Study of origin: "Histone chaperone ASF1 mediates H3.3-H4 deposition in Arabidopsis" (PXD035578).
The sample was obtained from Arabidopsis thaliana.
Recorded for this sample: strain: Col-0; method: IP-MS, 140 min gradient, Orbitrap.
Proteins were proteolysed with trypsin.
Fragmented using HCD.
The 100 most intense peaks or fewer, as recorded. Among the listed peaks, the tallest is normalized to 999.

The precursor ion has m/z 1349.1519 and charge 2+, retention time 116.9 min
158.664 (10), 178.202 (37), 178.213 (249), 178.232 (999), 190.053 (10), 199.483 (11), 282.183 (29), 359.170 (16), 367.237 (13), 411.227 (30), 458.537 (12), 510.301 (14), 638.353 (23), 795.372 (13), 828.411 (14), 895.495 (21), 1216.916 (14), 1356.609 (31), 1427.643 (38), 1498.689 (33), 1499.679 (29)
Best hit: VTVLAGNPNFWAAGC(+57.02)EDGSLQVYTK (highly likely, 90%)
Formula: C120H181N31O38S; Monoisotopic mass: 2696.2905 Da; Error: -0.4 ppm; Bonds covered: 7 of 24; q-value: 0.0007; Neutral mass: 2696.289 Da
Explained peaks: 282.183 b3-H2O; 411.227 y3; 510.301 y4; 638.353 y5; 895.495 y8; 1356.609 y12; 1427.643 y13; 1498.689 y14